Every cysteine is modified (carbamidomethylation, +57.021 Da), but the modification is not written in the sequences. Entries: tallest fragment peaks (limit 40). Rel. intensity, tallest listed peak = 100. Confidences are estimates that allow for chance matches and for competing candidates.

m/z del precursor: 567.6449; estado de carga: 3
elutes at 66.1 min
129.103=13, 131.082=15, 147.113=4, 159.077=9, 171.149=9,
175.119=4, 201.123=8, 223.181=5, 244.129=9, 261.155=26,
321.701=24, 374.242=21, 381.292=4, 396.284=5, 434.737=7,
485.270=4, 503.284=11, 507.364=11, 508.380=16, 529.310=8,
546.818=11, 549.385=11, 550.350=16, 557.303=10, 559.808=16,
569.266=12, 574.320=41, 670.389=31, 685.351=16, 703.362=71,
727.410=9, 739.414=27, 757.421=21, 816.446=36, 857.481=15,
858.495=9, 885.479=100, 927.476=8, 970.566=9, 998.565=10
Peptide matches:
* SALRELSQIEAELNK | near certain, 99%
Modified residues: none | Mass error: +1.4 ppm | Explained intensity: 75% | Backbone bonds with an ion: 11 of 14 | From protein: Nucleoporin NUP188 (NUP188, Q5SRE5) | Protein positions: 24-38 | Taxon: Homo sapiens | Precursor neutral mass: 1699.913 Da
Fragment ions: 885.48 b(8), 703.36 y(6), 574.32 y(5), 816.45 y(7), 670.39 b(6), 739.41 b(7)-H2O, 261.16 y(2), 757.42 b(7), 374.24 y(3), 685.35 y(6)-H2O, 857.48 a(8), 131.08 y(2)(2+), 129.10 y(1)-H2O, 503.28 y(4), 998.57 b(9), 557.30 b(5), 159.08 b(2), 970.57 a(9), 244.13 y(2)-NH3, 201.12 internal LS, 529.31 a(5), 927.48 y(8)-NH3, 485.27 y(4)-H2O, 147.11 y(1)

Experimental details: The sample comes from Homo sapiens. Recorded for this sample: strain: U2OS; treatment: hydroxyurea; time: 24 h; extract: His10-SUMO-2 conjugate purification (denaturing). Peptides were generated by digestion with trypsin. Frag. method: HCD.